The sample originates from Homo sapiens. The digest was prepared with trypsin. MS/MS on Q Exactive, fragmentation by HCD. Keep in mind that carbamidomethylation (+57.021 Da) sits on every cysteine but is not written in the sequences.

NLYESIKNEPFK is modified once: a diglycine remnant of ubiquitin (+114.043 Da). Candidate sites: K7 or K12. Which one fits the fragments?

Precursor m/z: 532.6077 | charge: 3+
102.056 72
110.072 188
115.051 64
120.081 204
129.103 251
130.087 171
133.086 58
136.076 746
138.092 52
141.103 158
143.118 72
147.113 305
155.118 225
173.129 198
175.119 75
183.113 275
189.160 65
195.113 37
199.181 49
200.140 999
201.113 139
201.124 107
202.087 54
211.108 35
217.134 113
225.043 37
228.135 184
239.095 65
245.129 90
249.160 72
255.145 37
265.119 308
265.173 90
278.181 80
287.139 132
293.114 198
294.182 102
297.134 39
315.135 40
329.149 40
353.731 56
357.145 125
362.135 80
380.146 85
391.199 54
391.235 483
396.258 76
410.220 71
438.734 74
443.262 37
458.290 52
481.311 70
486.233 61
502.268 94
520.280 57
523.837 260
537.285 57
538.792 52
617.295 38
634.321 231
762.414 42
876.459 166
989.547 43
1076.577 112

y1 at 147.113, y2 at 294.182 and y3 at 391.235 can be explained by K7 but not by K12. So it is K7: NLYESIK(+114.04)NEPFK.

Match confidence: high
Marked peaks:
102.056 → Imm-E
120.081 → Imm-F
129.103 → y1-H2O
130.087 → y1-NH3
136.076 → Imm-Y
147.113 → y1
173.129 → int. SI-CO
183.113 → int. SI-H2O
200.140 → a2
201.124 → int. SI
211.108 → b2-NH3
217.134 → int. PF-CO
228.135 → b2
245.129 → int. PF
265.119 → int. YE-CO
293.114 → int. YE
294.182 → y2
362.135 → int. YES-H2O
380.146 → int. YES
391.199 → b3
391.235 → y3
438.734 → y6^2
443.262 → int. SIK(+114.04)
486.233 → int. K(+114.04)NE
502.268 → y4-H2O
520.280 → y4
538.792 → y8^2
617.295 → y5-NH3
634.321 → y5
876.459 → y6
989.547 → y7
1076.577 → y8